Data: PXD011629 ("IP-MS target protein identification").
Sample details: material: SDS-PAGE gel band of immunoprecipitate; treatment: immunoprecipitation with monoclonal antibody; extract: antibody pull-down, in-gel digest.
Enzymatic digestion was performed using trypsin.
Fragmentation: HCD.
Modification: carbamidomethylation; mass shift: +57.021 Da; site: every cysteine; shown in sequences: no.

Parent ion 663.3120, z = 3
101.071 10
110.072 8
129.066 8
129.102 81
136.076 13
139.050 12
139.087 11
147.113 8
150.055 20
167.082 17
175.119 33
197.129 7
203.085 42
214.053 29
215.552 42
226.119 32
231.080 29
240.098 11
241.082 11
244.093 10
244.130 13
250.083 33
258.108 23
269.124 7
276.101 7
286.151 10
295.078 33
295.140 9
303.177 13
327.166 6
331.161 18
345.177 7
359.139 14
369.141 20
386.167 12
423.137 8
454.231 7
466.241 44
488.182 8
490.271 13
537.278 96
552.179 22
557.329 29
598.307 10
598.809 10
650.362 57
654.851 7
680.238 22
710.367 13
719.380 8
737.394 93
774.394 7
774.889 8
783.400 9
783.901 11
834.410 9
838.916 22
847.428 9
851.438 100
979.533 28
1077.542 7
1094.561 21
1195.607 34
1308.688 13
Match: M[Oxidation]M[Oxidation]QEQITDKNSLAYQR, probability 99%
Modifications: oxidation on M1 and oxidation on M2 | Molecular formula: C81H134N24O30S2 | Calculated monoisotopic mass: 1986.9139 Da | Intensity explained: 67% | Bond coverage: 14 of 15 | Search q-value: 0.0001 | From protein: Pre-mRNA-splicing factor CWC22 homolog (CWC22, Q9HCG8) | Species: Homo sapiens | Measured neutral mass: 1986.914 Da
Fragment assignments:
101.071 10 Imm-Q
110.072 8 n/a
129.066 8 n/a
129.102 81 n/a
136.076 13 Imm-Y
139.050 12 n/a
139.087 11 n/a
147.113 8 n/a
150.055 20 n/a
167.082 17 n/a
175.119 33 y1
197.129 7 n/a
203.085 42 n/a
214.053 29 n/a
215.552 42 n/a
226.119 32 n/a
231.080 29 b2-CH4SO
240.098 11 internal QE-H2O
241.082 11 n/a
244.093 10 n/a
244.130 13 internal DK
250.083 33 n/a
258.108 23 internal QE
269.124 7 n/a
276.101 7 internal M[Oxidation]Q
286.151 10 y2-NH3
295.078 33 b2
295.140 9 n/a
303.177 13 y2
327.166 6 internal TDK-H2O
331.161 18 n/a
345.177 7 internal TDK
359.139 14 b3-CH4SO
369.141 20 n/a
386.167 12 internal QEQ
423.137 8 b3
454.231 7 n/a
466.241 44 y3
488.182 8 b4-CH4SO
490.271 13 y8^2+
537.278 96 y4
552.179 22 b4
557.329 29 n/a
598.307 10 y10^2+
598.809 10 y10^2+ isotope
650.362 57 y5
654.851 7 y11^2+
680.238 22 b5
710.367 13 y12-NH3^2+
719.380 8 y6-H2O
737.394 93 y6
774.394 7 y13-H2O^2+
774.889 8 y13-NH3^2+
783.400 9 y13^2+
783.901 11 y13^2+ isotope
834.410 9 y7-NH3
838.916 22 y14-NH3^2+
847.428 9 y14^2+
851.438 100 y7
979.533 28 y8
1077.542 7 y9-NH3
1094.561 21 y9
1195.607 34 y10
1308.688 13 y11